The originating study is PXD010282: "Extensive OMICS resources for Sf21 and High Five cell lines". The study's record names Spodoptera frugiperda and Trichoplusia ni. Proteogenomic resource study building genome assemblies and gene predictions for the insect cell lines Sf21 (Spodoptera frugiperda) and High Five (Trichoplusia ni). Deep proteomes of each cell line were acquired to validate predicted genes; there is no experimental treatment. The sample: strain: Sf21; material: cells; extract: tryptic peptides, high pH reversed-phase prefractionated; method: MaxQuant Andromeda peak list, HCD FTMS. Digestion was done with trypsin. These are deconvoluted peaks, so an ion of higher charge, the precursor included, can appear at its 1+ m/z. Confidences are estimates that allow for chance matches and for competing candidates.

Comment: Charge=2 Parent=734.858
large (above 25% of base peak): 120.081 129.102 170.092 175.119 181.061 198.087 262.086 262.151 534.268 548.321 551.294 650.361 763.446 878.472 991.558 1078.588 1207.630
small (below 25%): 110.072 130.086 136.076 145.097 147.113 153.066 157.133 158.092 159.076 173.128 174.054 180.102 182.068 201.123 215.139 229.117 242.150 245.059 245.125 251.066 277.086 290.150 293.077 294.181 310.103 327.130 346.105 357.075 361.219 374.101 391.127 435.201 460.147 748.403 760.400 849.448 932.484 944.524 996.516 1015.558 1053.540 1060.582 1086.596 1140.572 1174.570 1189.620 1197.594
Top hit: NM(+15.99)ESLDLVW(+3.99)VSR
Confidence: strong, 90%
Mods: oxidation on M2 and oxidation to kynurenine on W9 | Calculated mass: 1467.7028 Da | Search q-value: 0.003 | Observed mass: 1467.701 Da
Interpreted peaks:
175.119 y1
262.151 y2
361.219 y3
551.294 y4
650.361 y5
763.446 y6
878.472 y7
991.558 y8
1078.588 y9
1207.630 y10
262.086 b2
391.127 b3
158.092 y1-NH3
245.125 y2-NH3
534.268 y4-NH3
1060.582 y9-H2O
1189.620 y10-H2O
198.087 b2-CH4SO
245.059 b2-NH3
327.130 b3-CH4SO
374.101 b3-NH3
460.147 b4-H2O
173.128 internal-SL-CO
201.123 internal-SL
229.117 internal-LD
277.086 internal-M(+15.99)E
290.150 internal-VW(+3.99)